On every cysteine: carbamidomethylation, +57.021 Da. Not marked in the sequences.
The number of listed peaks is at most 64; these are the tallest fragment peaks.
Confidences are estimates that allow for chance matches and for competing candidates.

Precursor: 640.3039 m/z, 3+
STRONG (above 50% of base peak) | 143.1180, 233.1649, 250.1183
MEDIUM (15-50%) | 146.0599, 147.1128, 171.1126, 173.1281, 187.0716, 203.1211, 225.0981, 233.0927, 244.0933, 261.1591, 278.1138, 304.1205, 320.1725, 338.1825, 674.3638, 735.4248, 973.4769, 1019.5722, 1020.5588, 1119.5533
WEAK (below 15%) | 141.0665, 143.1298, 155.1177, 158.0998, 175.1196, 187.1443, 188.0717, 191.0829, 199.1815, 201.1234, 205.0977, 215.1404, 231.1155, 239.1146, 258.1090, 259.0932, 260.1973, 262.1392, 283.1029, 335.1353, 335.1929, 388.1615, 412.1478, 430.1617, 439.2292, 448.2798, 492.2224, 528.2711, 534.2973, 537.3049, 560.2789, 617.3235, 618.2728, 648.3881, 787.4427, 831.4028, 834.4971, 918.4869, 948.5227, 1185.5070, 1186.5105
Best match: AGEGNEEISNMIHNYIK, high, 90%
Precursor mass error: +0.4 ppm
Intensity explained: 14%
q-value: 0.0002
Measured neutral mass: 1917.890 Da
Residues whose order the peaks leave open: A1-E3, G4-I8, S9-N10, N14-Y15
Interpreted peaks:
* 147.1128 = y1
* 258.1090 = b3
* 260.1973 = y2
* 412.1478 = b5-NH3
* 537.3049 = y4
* 560.2789 = y9 2+
* 674.3638 = y5
* 787.4427 = y6
* 831.4028 = y14 2+
* 918.4869 = y7
* 1119.5533 = y9
Probably mixed in: FLANVSTVLTSK [z=2] - b2 261.1591, y3 335.1929, y4 448.2798, y7 735.4248, y8 834.4971, y10 1019.5722

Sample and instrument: Material from Bos taurus was analysed. Experimental condition: material: anterior pituitary; treatment: high plane of nutrition; time: 21 weeks of age. Enzymatic digestion was performed using trypsin. Tandem mass spectra were obtained on Q Exactive HF by means of HCD fragmentation.